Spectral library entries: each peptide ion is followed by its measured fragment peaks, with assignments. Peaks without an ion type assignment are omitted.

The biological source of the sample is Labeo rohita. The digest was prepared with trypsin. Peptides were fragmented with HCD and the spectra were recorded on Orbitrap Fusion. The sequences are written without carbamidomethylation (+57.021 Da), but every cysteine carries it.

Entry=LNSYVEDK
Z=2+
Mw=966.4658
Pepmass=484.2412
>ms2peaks
102.054, 17 "imm. E"
129.101, 97 "y1-H2O"
130.085, 38 "y1-NH3"
136.074, 100 "imm. Y"
147.111, 61 "y1"
200.138, 21 "a2"
211.106, 34 "b2-NH3"
228.132, 38 "b2"
244.127, 9 "y2-H2O"
262.137, 47 "y2"
298.139, 10 "b3-NH3"
365.141, 16 "int. NSY"
373.168, 34 "y3-H2O"
391.179, 39 "y3"
490.246, 55 "y4"
653.309, 21 "y5"
689.314, 17 "b6-NH3"
722.333, 9 "y6-H2O"
740.338, 77 "y6"
837.355, 34 "y7-NH3"
854.379, 61 "y7"
Match probability: 99%

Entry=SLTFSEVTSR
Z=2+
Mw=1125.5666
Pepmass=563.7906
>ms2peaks
102.054, 2 "imm. E"
120.080, 13 "imm. F"
158.091, 2 "y1-NH3"
173.127, 100 "a2"
175.118, 14 "y1"
187.143, 3 "int. LT-CO"
197.127, 7 "int. LT-H2O"
201.122, 41 "b2"
215.137, 4 "int. LT"
217.080, 2 "int. SE"
221.127, 30 "int. TF-CO"
231.111, 3 "int. TF-H2O"
235.105, 2 "int. FS"
249.123, 10 "int. TF"
262.150, 5 "y2"
284.159, 18 "b3-H2O"
302.169, 12 "b3"
318.142, 2 "int. TFS-H2O"
336.155, 3 "int. TFS"
346.172, 4 "y3-NH3"
363.198, 9 "y3"
413.203, 2 "y7 2+"
431.226, 4 "b4-H2O"
454.724, 9 "y8-H2O 2+"
462.264, 18 "y4"
511.264, 3 "y9-H2O 2+"
554.782, 5 "p-H2O 2+"
573.301, 2 "y5-H2O"
591.306, 19 "y5"
660.320, 5 "y6-H2O"
678.337, 91 "y6"
807.392, 3 "y7-H2O"
825.403, 59 "y7"
908.439, 5 "y8-H2O"
926.450, 84 "y8"
Match probability: 99%

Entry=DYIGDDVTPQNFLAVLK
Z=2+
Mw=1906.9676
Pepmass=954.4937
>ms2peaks
120.079, 4 "imm. F"
129.101, 4 "y1-H2O"
130.085, 4 "y1-NH3"
136.075, 6 "imm. Y"
147.111, 9 "y1"
171.111, 4 "int. IG"
173.127, 3 "int. VT-CO"
187.106, 2 "int. DV-CO"
201.122, 5 "int. VT"
215.102, 3 "int. DV"
226.116, 5 "int. PQ"
249.157, 4 "int. YI-CO"
251.101, 73 "a2"
260.195, 14 "y2"
277.150, 3 "int. YI"
279.096, 72 "b2"
286.138, 11 "int. IGD"
288.081, 7 "int. GDD"
316.146, 3 "int. DVT"
340.158, 9 "int. PQN"
359.262, 10 "y3"
374.169, 2 "b3-H2O"
387.149, 8 "int. GDDV"
392.179, 12 "b3"
401.164, 19 "int. IGDD"
430.301, 13 "y4"
431.175, 3 "int. DDVT"
446.234, 3 "int. NFLA"
449.199, 7 "b4"
487.227, 8 "int. PQNF"
515.307, 3 "y9 2+"
543.384, 9 "y5"
546.212, 2 "b5-H2O"
564.229, 5 "b5"
600.309, 5 "int. PQNFL"
661.241, 5 "b6-H2O"
671.346, 12 "int. PQNFLA"
679.249, 6 "b6"
690.448, 5 "y6"
760.316, 3 "b7-H2O"
778.322, 8 "b7"
804.495, 6 "y7"
861.363, 4 "b8-H2O"
879.367, 6 "b8"
932.543, 4 "y8"
1029.602, 100 "y9"
1113.623, 3 "y10-NH3"
1130.649, 47 "y10"
1229.716, 6 "y11"
1230.716, 9 "y11 M+1"
1344.747, 7 "y12"
1345.747, 10 "y12 M+1"
1459.765, 5 "y13"
1460.775, 7 "y13 M+1"
1516.788, 19 "y14"
1517.791, 30 "y14 M+1"
Match probability: 99%

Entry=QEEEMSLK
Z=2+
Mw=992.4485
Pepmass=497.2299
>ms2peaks
101.070, 12 "a1"
102.054, 33 "imm. E"
104.052, 8 "imm. M"
129.101, 60 "y1-H2O"
130.085, 46 "y1-NH3"
147.111, 86 "y1"
173.127, 11 "int. SL-CO"
201.121, 9 "int. SL"
230.111, 18 "a2"
240.096, 16 "b2-H2O"
241.080, 65 "b2-NH3"
259.091, 21 "int. EE"
260.195, 39 "y2"
347.226, 62 "y3"
348.118, 7 "int. EMS"
369.138, 6 "b3-H2O"
370.122, 20 "b3-NH3"
424.688, 24 "y7-NH3 2+"
478.264, 52 "y4"
488.223, 100 "p-H2O 2+"
499.166, 14 "b4-NH3"
589.296, 16 "y5-H2O"
607.307, 42 "y5"
629.218, 12 "b5-H2O"
716.252, 24 "b6-H2O"
718.337, 17 "y6-H2O"
736.349, 54 "y6"
865.385, 12 "y7"
Match probability: 99%

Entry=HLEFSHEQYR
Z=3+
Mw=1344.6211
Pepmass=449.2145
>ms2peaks
101.070, 6 "imm. Q"
102.054, 13 "imm. E"
110.070, 100 "imm. H"
120.080, 14 "imm. F"
136.075, 93 "imm. Y"
175.118, 22 "y1"
223.154, 17 "a2"
251.148, 20 "b2"
338.181, 6 "y2"
362.181, 9 "b3-H2O"
366.673, 12 "y5 2+"
376.178, 7 "b6 2+"
380.192, 6 "b3"
401.186, 4 "y6-H2O 2+"
410.188, 5 "y6 2+"
466.240, 16 "y3"
483.719, 7 "y7 2+"
539.238, 5 "y8-H2O 2+"
539.733, 4 "y8-NH3 2+"
548.251, 5 "y8 2+"
595.278, 32 "y4"
604.786, 5 "y9 2+"
614.292, 5 "b5"
673.311, 18 "p 2+"
732.336, 8 "y5"
819.372, 11 "y6"
966.437, 7 "y7"
Match probability: 99%